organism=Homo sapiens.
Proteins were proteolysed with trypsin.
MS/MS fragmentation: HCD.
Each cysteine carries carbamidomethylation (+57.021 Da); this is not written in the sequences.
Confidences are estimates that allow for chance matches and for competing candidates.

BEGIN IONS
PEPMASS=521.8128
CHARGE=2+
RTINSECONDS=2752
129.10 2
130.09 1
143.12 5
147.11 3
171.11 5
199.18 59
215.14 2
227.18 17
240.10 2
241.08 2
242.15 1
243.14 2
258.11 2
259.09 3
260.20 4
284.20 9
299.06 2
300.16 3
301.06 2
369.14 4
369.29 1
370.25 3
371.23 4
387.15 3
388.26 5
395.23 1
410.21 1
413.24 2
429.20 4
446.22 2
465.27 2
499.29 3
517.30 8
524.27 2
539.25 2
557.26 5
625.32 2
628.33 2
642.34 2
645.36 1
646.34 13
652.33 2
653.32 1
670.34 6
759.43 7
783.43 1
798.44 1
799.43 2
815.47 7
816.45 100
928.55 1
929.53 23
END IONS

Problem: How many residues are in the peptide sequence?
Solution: 9 residues long.

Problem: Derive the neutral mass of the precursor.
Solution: It comes to 1041.611 Da, via (m/z − 1.00728) × 2.

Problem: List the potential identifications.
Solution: {"ILGLEQ(deam)QLK": "99%"}

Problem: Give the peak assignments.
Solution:
* 129.10 = y1-H2O
* 130.09 = y1-NH3
* 143.12 = int. LG-CO
* 147.11 = y1
* 171.11 = int. LG
* 199.18 = a2
* 215.14 = int. LE-CO
* 227.18 = b2
* 241.08 = int. EQ(deam)-H2O
* 242.15 = int. QL
* 243.14 = int. LE
* 258.11 = int. Q(deam)Q
* 259.09 = int. EQ(deam)
* 260.20 = y2
* 284.20 = b3
* 300.16 = int. GLE
* 369.14 = int. EQ(deam)Q-H2O
* 370.25 = y3-H2O
* 371.23 = y3-NH3
* 387.15 = int. EQ(deam)Q
* 388.26 = y3
* 413.24 = int. LGLE
* 429.20 = int. GLEQ(deam)
* 465.27 = y8++
* 499.29 = y4-H2O
* 517.30 = y4
* 628.33 = y5-H2O
* 646.34 = y5
* 759.43 = y6
* 783.43 = b7
* 798.44 = y7-H2O
* 799.43 = y7-NH3
* 816.45 = y7
* 929.53 = y8